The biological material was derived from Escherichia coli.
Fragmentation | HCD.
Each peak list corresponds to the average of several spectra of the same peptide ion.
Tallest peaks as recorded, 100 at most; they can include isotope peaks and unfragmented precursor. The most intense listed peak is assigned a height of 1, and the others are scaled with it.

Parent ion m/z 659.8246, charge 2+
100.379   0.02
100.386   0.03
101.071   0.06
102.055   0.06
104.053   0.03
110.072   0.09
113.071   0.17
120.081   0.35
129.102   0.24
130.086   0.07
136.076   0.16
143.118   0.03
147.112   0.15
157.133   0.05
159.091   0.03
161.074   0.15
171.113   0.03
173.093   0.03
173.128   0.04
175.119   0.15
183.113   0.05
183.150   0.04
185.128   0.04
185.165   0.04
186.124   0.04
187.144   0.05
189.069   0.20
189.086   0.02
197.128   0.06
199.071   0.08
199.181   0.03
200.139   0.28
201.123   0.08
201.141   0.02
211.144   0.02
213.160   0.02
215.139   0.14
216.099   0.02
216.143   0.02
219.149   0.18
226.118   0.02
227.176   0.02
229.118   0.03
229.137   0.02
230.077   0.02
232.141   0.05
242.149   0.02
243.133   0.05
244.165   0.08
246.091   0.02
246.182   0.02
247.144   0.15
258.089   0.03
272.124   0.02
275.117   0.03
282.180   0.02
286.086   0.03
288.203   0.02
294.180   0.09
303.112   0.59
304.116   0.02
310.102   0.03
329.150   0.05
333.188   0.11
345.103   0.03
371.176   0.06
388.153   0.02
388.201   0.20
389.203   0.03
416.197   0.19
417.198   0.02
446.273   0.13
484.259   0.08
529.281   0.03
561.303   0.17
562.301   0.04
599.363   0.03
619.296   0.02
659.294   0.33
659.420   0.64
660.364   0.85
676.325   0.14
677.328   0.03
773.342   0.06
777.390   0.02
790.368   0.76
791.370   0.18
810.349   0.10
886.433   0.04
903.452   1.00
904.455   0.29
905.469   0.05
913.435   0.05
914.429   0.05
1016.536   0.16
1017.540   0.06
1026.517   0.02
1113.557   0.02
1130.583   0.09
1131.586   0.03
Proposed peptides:
#1 GMNIINDDITGR (confidence 0.99)
PTMs: none
Calculated mass: 1317.6347 Da
Matched intensity: 51%
Bond coverage: 10 of 11
From protein: Protein/nucleic acid deglycase 1 (hchA, P31658)
Residues: 239-250
Order not fixed by the main ion series: G1-M2
Identified fragments: 104.053 is imm M | 161.074 is a(2) | 175.119 is y(1) | 187.144 is int. IT-CO | 189.069 is b(2) | 197.128 is int. IT-H2O | 199.181 is int. II-CO | 201.123 is int. DI-CO | 215.139 is int. IT | 216.143 is int. IT iso1 | 227.176 is int. II | 229.118 is int. DI | 230.077 is int. ND | 232.141 is y(2) | 246.091 is int. MN | 275.117 is a(3) | 286.086 is b(3)-NH3 | 303.112 is b(3) | 304.116 is b(3) iso1 | 333.188 is y(3) | 345.103 is int. NDD | 388.201 is a(4) | 389.203 is a(4) iso1 | 416.197 is b(4) | 417.198 is b(4) iso1 | 446.273 is y(4) | 529.281 is b(5) | 561.303 is y(5) | 562.301 is y(5) iso1 | 676.325 is y(6) | 677.328 is y(6) iso1 | 773.342 is y(7)-NH3 | 790.368 is y(7) | 791.370 is y(7) iso1 | 886.433 is y(8)-NH3 | 903.452 is y(8) | 904.455 is y(8) iso1 | 905.469 is y(8) iso2 | 1016.536 is y(9) | 1017.540 is y(9) iso1 | 1113.557 is y(10)-NH3 | 1130.583 is y(10) | 1131.586 is y(10) iso1